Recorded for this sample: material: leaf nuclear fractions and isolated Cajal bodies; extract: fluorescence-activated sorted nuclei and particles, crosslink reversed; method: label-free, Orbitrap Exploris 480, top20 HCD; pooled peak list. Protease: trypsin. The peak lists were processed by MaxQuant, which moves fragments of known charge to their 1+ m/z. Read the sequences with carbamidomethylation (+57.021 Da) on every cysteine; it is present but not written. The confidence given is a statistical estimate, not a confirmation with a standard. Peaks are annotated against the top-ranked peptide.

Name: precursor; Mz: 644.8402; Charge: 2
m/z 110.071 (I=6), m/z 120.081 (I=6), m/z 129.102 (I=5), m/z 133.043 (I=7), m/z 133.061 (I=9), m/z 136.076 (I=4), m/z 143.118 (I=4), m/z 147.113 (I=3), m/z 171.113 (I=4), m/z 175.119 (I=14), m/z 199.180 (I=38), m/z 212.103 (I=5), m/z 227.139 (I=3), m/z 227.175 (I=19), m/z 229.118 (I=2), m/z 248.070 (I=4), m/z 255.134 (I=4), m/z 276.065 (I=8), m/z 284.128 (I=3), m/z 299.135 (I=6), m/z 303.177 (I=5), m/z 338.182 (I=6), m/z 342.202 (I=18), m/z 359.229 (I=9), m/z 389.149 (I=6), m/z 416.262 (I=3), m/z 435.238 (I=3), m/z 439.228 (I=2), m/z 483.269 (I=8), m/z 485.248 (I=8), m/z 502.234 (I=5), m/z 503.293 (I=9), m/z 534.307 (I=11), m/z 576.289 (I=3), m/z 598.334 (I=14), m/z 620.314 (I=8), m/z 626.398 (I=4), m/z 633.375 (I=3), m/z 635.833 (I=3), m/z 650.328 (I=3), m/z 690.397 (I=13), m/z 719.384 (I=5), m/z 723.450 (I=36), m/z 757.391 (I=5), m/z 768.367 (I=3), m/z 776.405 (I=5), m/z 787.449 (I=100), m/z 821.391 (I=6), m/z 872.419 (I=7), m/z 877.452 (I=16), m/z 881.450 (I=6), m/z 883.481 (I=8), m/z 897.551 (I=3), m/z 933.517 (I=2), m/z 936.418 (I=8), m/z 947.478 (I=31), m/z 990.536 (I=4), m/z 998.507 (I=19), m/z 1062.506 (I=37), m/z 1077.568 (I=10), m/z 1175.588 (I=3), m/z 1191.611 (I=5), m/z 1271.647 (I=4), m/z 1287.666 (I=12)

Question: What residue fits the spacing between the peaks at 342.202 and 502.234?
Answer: Observed 160.032, residue mass 160.031, matched to cysteine (C) with carbamidomethylation.

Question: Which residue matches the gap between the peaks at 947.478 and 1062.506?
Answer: The spacing comes out at 115.028. That corresponds to aspartate (D), residue mass 115.027.

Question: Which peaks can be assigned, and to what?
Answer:
- 787.45: y_7
- 199.18: a_2
- 1062.51: y_9
- 723.45: y_7-64
- 947.48: y_8
- 998.51: y_9-64
- 227.18: b_2
- 342.20: b_3
- 175.12: y_1
- 690.40: y_6
- 534.31: y_4
- 883.48: y_8-64
- 276.07: int(DC)
- 133.04: imm(C(cam))
- 389.15: int(LDC)
- 502.23: b_4
- 248.07: int(DC-28)
- 626.40: y_6-64
- 435.24: y_3
- 1175.59: y_10
- 633.38: y_5
- 635.83: parent-18^2
- 229.12: int(LD)

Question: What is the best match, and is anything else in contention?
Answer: LLDCPGVVM(+15.99)LR (prob. 0.99)